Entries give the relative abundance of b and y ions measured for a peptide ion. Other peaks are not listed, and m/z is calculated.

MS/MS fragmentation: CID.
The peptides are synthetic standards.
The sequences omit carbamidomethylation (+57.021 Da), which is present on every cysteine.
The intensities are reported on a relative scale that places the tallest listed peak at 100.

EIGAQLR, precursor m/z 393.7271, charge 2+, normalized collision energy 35
175.119[29.00] = y1
243.134[12.51] = b2
244.153[2.23] = y4(2+)
272.664[26.25] = y5(2+)
288.203[49.66] = y2
300.155[0.23] = b3
329.206[0.43] = y6(2+)
371.193[1.15] = b4
416.262[100.00] = y3
487.299[4.96] = y4
499.251[0.29] = b5
544.320[55.47] = y5
612.335[0.62] = b6
657.404[0.30] = y6

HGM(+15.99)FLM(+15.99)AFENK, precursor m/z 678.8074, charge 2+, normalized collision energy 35
195.088[11.65] = b2
261.156[53.81] = y2
301.641[1.61] = b5(2+)
342.123[12.39] = b3
375.159[7.29] = b6(2+)
378.173[2.07] = y6(2+)
390.198[21.57] = y3
410.678[4.29] = b7(2+)
484.212[5.46] = b8(2+)
489.191[16.56] = b4
508.250[1.54] = y8(2+)
537.267[34.35] = y4
548.733[6.79] = b9(2+)
581.767[1.83] = y9(2+)
602.276[40.33] = b5
605.755[22.29] = b10(2+)
608.304[43.46] = y5
610.278[19.27] = y10(2+)
749.311[41.41] = b6
755.339[46.07] = y6
820.348[45.26] = b7
868.423[32.06] = y7
967.416[55.27] = b8
1015.492[60.01] = y8
1096.459[100.00] = b9
1162.527[60.84] = y9
1210.502[28.76] = b10
1219.549[67.48] = y10

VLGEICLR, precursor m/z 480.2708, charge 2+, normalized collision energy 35
175.119[5.49] = y1
213.160[21.79] = b2
270.181[3.00] = b3
281.163[0.68] = y4(2+)
288.203[2.78] = y2
345.684[0.50] = y5(2+)
374.195[3.42] = y6(2+)
399.224[10.65] = b4
430.737[8.75] = y7(2+)
448.234[25.88] = y3
512.308[5.45] = b5
561.318[19.20] = y4
672.339[2.23] = b6
690.360[3.85] = y5
747.382[100.00] = y6
785.423[2.78] = b7
860.466[2.78] = y7

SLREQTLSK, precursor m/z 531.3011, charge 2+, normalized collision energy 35
201.123[2.08] = b2
234.145[51.07] = y2
347.229[15.04] = y3
353.193[2.59] = y6(2+)
357.224[11.66] = b3
358.190[6.14] = b6(2+)
414.732[6.48] = b7(2+)
431.243[23.36] = y7(2+)
448.277[12.18] = y4
458.248[27.56] = b8(2+)
486.267[22.62] = b4
487.785[17.46] = y8(2+)
576.335[12.05] = y5
614.326[16.91] = b5
705.378[10.11] = y6
715.373[39.62] = b6
828.457[100.00] = b7
861.479[6.53] = y7
915.489[67.72] = b8

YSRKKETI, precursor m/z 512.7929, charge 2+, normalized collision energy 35
233.150[21.45] = y2
251.103[2.27] = b2
268.153[3.16] = b4(2+)
332.200[13.76] = b5(2+)
362.192[4.18] = y3
387.745[13.90] = y6(2+)
396.722[25.66] = b6(2+)
407.204[14.40] = b3
431.261[8.26] = y7(2+)
447.246[100.00] = b7(2+)
490.287[60.64] = y4
535.299[21.47] = b4
618.382[7.45] = y5
663.394[47.92] = b5
774.483[10.44] = y6
792.436[24.49] = b6
861.515[2.23] = y7

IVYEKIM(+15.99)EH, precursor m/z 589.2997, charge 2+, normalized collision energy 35
213.160[10.73] = b2
273.123[0.09] = y4(2+)
285.119[2.58] = y2
317.184[0.04] = b5(2+)
337.171[1.48] = y5(2+)
373.726[0.17] = b6(2+)
376.223[3.60] = b3
401.692[1.07] = y6(2+)
432.155[7.62] = y3
447.244[0.13] = b7(2+)
483.223[100.00] = y7(2+)
505.266[5.09] = b4
511.765[1.70] = b8(2+)
532.758[27.73] = y8(2+)
545.239[14.71] = y4
633.361[2.04] = b5
673.334[19.92] = y5
746.445[5.82] = b6
802.376[13.61] = y6
893.480[3.47] = b7
965.440[48.75] = y7
1022.523[12.13] = b8
1064.508[1.63] = y8

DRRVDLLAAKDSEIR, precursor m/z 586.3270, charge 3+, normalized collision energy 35
175.119[4.85] = y1
209.126[0.33] = y3(2+)
214.622[3.78] = b3(2+)
264.156[12.78] = b4(2+)
272.135[2.36] = b2
288.203[60.16] = y2
310.156[0.87] = y5(2+)
321.670[41.82] = b5(2+)
374.203[2.84] = y6(2+)
378.212[4.32] = b6(2+)
409.722[1.89] = y7(2+)
417.246[2.57] = y3
428.236[2.50] = b3
434.754[6.11] = b7(2+)
445.241[4.15] = y8(2+)
470.272[15.88] = b8(2+)
501.783[3.37] = y9(2+)
504.278[37.96] = y4
505.791[15.73] = b9(2+)
527.305[7.06] = b4
558.325[13.00] = y10(2+)
569.838[26.27] = b10(2+)
619.305[28.39] = y5
627.352[19.96] = b11(2+)
642.332[6.85] = b5
665.372[3.99] = y12(2+)
670.868[2.66] = b12(2+)
735.389[100.00] = b13(2+)
743.423[5.80] = y13(2+)
747.400[9.32] = y6
755.416[1.81] = b6
791.931[5.06] = b14(2+)
818.437[9.59] = y7
821.473[0.32] = y14(2+)
868.500[1.39] = b7
889.474[8.41] = y8
939.537[1.05] = b8
1002.558[4.67] = y9
1010.574[0.72] = b9
1115.642[25.12] = y10
1230.669[0.29] = y11

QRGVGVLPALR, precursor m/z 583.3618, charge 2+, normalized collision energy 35
175.119[23.88] = y1
285.167[29.20] = b2
285.192[29.20] = y5(2+)
288.203[5.95] = y2
299.177[7.26] = b6(2+)
342.188[9.42] = b3
359.240[6.78] = y3
363.237[3.10] = y7(2+)
404.245[6.90] = b8(2+)
441.257[6.12] = b4
441.282[6.12] = y9(2+)
456.293[60.74] = y4
496.306[6.84] = b10(2+)
498.278[18.38] = b5
519.333[17.97] = y10(2+)
569.377[51.03] = y5
597.347[11.77] = b6
668.445[10.72] = y6
710.431[68.55] = b7
725.467[47.92] = y7
807.484[3.70] = b8
824.535[29.57] = y8
878.521[25.83] = b9
881.557[100.00] = y9
991.605[62.65] = b10
1037.658[3.80] = y10

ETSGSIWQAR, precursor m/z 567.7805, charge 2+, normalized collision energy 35
175.119[3.74] = y1
231.098[3.01] = b2
246.156[18.37] = y2
318.130[0.53] = b3
337.193[0.31] = y5(2+)
374.215[33.94] = y3
375.151[5.90] = b4
409.219[1.68] = y7(2+)
452.735[13.99] = y8(2+)
462.183[2.31] = b5
503.259[2.19] = y9(2+)
560.294[100.00] = y4
575.267[1.30] = b6
673.378[28.20] = y5
760.410[9.17] = y6
761.346[5.64] = b7
817.432[6.74] = y7
889.405[3.03] = b8
904.464[17.50] = y8
960.442[2.17] = b9
1005.511[0.07] = y9